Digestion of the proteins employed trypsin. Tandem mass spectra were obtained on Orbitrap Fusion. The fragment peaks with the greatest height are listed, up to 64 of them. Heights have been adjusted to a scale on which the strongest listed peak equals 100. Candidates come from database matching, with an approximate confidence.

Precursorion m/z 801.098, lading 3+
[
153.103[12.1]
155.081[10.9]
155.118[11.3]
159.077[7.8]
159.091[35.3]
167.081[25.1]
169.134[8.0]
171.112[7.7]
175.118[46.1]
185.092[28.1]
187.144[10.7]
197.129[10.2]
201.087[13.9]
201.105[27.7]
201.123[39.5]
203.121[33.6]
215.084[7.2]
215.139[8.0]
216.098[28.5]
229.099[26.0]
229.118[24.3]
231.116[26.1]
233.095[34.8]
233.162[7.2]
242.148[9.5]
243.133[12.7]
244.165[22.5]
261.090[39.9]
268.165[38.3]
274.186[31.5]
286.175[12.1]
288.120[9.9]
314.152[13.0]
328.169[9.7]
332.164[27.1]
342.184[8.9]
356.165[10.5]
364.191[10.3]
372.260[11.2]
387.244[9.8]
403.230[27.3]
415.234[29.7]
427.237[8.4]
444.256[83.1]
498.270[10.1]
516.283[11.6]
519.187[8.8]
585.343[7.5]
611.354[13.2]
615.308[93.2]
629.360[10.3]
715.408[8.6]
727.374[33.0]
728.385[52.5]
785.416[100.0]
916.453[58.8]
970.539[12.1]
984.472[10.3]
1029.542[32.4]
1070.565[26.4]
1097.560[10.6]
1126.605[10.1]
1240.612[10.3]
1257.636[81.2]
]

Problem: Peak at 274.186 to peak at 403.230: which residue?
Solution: A gap of 129.044 fits glutamate (E), residue mass 129.043.

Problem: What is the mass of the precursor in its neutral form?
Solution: Mass (neutral) 2400.272 Da, computed as (m/z − 1.00728) × 3.

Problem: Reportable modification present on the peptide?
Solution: No modifications to list.

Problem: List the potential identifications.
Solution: VMTIAPGIFLTPMLMGLPDEVR - 0.90

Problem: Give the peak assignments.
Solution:
  155.081 internal PG
  171.112 internal GI
  175.118 y(1)
  187.144 internal TI-CO
  197.129 internal TI-H2O
  201.105 internal PM-CO
  201.123 internal EV-CO
  203.121 a(2)
  215.084 internal MT-H2O
  215.139 internal TI
  229.099 internal PM
  229.118 internal EV
  231.116 b(2)
  233.095 internal MT
  268.165 internal PGI
  274.186 y(2)
  286.175 internal TIA
  314.152 b(3)-H2O
  332.164 b(3)
  342.184 internal PML
  403.230 y(3)
  415.234 internal PGIF
  427.237 b(4)-H2O
  498.270 b(5)-H2O
  516.283 b(5)
  615.308 y(5)
  727.374 y(13)-H2O^2
  728.385 y(6)
  785.416 y(7)
  916.453 y(8)
  1029.542 y(9)
  1240.612 y(11)-NH3
  1257.636 y(11)

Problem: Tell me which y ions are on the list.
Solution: y1, y2, y3, y5, y6, y7, y8, y9 and y11.